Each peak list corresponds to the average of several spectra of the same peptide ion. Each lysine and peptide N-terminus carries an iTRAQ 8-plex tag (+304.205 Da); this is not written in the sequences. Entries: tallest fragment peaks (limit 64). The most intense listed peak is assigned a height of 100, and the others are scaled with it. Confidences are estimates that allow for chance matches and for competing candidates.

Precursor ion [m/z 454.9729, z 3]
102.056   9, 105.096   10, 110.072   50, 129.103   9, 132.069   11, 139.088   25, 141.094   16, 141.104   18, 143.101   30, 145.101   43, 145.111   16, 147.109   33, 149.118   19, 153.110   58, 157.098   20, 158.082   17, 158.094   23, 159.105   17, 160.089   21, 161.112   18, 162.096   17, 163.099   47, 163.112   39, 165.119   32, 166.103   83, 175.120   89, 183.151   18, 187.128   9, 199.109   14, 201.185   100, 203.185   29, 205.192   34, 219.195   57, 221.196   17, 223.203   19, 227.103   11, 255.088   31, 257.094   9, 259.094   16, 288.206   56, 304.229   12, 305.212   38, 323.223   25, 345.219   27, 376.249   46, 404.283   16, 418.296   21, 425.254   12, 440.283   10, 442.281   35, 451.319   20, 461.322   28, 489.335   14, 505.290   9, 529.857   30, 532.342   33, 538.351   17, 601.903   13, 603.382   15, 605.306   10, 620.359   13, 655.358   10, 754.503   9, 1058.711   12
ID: ALKPLGR
Certainty: confident
Formula: C48[13C]14H111N17[15N]2O14
Calculated monoisotopic mass: 1361.8968 Da
Organism: Escherichia coli
Order taken from the database: L5-G6
Labelled peaks: 158.094 = y1-17 | 175.120 = y1 | 305.212 = whole tag | 345.219 = y3 | 376.249 = b1 | 425.254 = y4-17 | 442.281 = y4 | 461.322 = b3(2+) | 489.335 = b2

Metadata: Material from Escherichia coli was analysed. Ions fragmented via HCD.